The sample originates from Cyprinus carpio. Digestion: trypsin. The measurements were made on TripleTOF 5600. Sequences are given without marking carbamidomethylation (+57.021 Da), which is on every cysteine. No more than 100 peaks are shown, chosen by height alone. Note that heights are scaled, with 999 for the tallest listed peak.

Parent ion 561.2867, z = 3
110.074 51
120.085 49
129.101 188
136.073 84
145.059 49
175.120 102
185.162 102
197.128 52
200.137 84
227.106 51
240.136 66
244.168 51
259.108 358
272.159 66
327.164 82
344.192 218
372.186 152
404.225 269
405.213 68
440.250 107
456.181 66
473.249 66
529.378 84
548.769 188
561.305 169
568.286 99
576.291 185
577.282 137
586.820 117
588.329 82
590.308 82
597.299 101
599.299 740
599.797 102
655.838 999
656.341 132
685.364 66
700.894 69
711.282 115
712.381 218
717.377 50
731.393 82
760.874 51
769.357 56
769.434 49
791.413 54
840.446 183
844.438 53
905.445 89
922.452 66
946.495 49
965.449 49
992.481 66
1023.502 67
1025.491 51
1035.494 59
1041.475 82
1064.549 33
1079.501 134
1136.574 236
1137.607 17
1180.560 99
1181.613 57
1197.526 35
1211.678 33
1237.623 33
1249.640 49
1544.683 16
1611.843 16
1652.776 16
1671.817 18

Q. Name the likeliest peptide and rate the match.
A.
  SGNIITSSDTIFRDR (confident)

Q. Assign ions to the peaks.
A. [(145.059, "b2"), (175.120, "y1"), (259.108, "b3"), (344.192, "a4"), (372.186, "b4"), (404.225, "y6^2"), (548.769, "y9^2"), (576.291, "y4-NH3"), (599.299, "y10^2"), (599.797, "y10^2 13C"), (655.838, "y11^2"), (656.341, "y11^2 13C"), (712.381, "y12^2"), (760.874, "y13-NH3^2"), (905.445, "y7-NH3"), (992.481, "y8-NH3"), (1079.501, "y9-NH3"), (1180.560, "y10-NH3")]

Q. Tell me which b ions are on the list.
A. b2, b3 and b4.